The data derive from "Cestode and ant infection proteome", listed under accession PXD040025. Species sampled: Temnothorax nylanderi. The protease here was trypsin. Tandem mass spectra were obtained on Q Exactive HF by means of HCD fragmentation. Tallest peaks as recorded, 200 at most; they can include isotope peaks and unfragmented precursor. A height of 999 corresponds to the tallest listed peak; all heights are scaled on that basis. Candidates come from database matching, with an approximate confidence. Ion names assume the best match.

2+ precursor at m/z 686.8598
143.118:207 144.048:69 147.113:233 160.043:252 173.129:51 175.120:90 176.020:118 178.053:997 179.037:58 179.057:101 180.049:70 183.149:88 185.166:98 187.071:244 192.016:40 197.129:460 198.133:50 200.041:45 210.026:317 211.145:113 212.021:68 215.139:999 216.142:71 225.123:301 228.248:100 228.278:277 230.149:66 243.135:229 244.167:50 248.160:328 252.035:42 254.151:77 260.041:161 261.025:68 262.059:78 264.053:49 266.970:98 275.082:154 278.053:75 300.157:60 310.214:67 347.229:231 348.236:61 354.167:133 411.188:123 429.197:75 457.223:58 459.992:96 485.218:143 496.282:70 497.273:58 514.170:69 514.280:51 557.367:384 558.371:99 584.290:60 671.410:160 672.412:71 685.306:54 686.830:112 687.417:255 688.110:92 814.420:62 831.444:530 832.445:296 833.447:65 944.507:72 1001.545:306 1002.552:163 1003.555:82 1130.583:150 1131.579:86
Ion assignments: a2 = 215.139; y7 = 831.444; y5 = 557.367; y2 = 248.160; y9 = 1001.545; b2-H2O = 225.123; y7 M+1 = 832.445; internal EG = 187.071; y1 = 147.113; y3 = 347.229; b2 = 243.135; y9 M+1 = 1002.552; y6 = 671.410; internal C(+57.02)N = 275.082; y10 = 1130.583; internal IC(+57.02)NP = 485.218; b3-H2O = 354.167; b4-H2O = 411.188; internal PI = 211.145; y5 M+1 = 558.371; internal PI-CO = 183.149; y10 M+1 = 1131.579; y9 M+2 = 1003.555; b4 = 429.197; y6 M+1 = 672.412; a2 M+1 = 216.142; internal PIV = 310.214; y2-H2O = 230.149; y7 M+2 = 833.447; y7-NH3 = 814.420; y3 M+1 = 348.236; internal LEG = 300.157
Putative IDs:
1. ELEGIC(+57.02)NPIVTK: secure, 99%
PTMs: carbamidomethylation on C6
Calculated mass: 1371.7068 Da
Precursor mass error: -1.3 ppm
Cleavages seen: 9 of 11
Observed mass: 1371.705 Da
Residues whose order the peaks leave open: E1-L2, P8-I9